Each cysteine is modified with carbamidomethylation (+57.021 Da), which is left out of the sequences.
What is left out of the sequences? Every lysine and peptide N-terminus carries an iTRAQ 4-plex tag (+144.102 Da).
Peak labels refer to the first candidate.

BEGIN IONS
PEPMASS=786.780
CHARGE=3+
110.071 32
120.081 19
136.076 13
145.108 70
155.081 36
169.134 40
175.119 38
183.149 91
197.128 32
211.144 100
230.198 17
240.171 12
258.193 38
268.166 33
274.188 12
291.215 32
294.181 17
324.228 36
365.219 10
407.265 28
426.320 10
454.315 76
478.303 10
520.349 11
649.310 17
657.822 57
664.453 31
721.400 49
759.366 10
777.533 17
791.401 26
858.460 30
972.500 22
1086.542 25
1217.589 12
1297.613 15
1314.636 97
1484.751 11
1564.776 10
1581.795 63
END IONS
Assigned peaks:
immonium H 110.071
immonium Y 136.076
whole tag 145.108
int PG 155.081
int PV-CO 169.134
y1 175.119
int PI-CO 183.149
int PV 197.128
int PI 211.144
a1 230.198
b1 258.193
int LPG 268.166
y2 274.188
int PVP 294.181
int PIL 324.228
int PGLP 365.219
int PVPI 407.265
a3 426.320
b3 454.315
int PILPG 478.303
int PVPIL 520.349
y11-NH3²⁺ 649.310
y11²⁺ 657.822
b5 664.453
y6 721.400
b6 777.533
y14²⁺ 791.401
y7 858.460
y8 972.500
y9 1086.542
y10 1217.589
y11-NH3 1297.613
y11 1314.636
y13 1484.751
y14-NH3 1564.776
y14 1581.795
Best hit: IPVPILPGLPMNNHGNYIVR
Confidence: 99%
Mods: only the fixed ones
Elemental formula: C106[13C]3H176N29[15N]O26S
Theoretical neutral mass: 2357.3164 Da
Order taken from the database: P2-V3, P4-I5, G8-L9, G15-I18

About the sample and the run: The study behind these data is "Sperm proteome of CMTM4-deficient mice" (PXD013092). Taxon: Mus musculus. Sample conditions: material: sperm; itraq mix: Cmtm4 knockout and wild type. The proteins had been digested by trypsin. The instrument was Q Exactive.